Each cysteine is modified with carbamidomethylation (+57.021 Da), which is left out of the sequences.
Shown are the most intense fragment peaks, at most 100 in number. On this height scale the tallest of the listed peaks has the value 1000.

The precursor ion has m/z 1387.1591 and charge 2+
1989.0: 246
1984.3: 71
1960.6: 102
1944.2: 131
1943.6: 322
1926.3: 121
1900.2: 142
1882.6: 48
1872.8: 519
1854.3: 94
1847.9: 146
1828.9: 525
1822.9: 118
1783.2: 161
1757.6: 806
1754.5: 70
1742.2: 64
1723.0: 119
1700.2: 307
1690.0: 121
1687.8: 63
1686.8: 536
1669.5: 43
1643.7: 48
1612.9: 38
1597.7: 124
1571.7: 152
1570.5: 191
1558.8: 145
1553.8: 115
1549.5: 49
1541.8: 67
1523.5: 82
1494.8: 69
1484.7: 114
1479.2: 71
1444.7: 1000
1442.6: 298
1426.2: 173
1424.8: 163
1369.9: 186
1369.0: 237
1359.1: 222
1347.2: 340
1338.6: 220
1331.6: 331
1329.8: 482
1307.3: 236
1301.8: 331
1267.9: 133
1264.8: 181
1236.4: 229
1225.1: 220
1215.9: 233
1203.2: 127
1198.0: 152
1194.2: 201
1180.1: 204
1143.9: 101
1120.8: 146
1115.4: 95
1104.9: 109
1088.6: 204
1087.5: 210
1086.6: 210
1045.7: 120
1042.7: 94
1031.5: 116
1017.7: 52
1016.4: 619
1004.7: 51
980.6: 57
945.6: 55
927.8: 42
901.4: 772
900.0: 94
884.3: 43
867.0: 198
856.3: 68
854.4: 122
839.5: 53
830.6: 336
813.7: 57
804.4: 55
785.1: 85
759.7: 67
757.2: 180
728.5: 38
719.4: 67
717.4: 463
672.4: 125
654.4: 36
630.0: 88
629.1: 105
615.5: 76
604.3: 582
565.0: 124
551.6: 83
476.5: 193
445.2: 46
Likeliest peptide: [+42.0106]-LQMEAGLCEEQLNQADALLQSDVR, 0.90
Error: -0.8 ppm; Explained intensity: 50%; Bond coverage: 16 of 23; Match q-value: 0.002; Protein: Plectin (PLEC, Q15149); Residues: 538-561; Organism: Homo sapiens; Measured neutral mass: 2772.304 Da; Order not fixed by the main ion series: L1-M3, E4-A5, E10-Q11, S21-R24
Assignments: y4+ 476.5, y5+ 604.3, b5+ 615.5, b6-H2O+ 654.4, b6+ 672.4, y6+ 717.4, y7+ 830.6, y8+ 901.4, b8+ 945.6, y9+ 1016.4, y21++ 1180.1, y11+ 1215.9, y12+ 1329.8, b11+ 1331.6, y13-H2O+ 1424.8, y13+ 1442.6, b12+ 1444.7, b13-NH3+ 1541.8, y14-NH3+ 1553.8, b13+ 1558.8, b14+ 1686.8, b14+ 13C 1687.8, y15+ 1700.2, b15+ 1757.6, y16+ 1828.9, b16+ 1872.8, y17+ 1989.0

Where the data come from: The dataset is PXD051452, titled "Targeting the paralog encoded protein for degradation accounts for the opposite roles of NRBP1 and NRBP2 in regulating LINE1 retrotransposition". Species: Homo sapiens. Recorded for this sample: strain: MCF-7; material: cells; extract: immunoprecipitate, in-gel trypsin digest. Digest: trypsin. The fragment scans are low resolution (about ±0.5 m/z).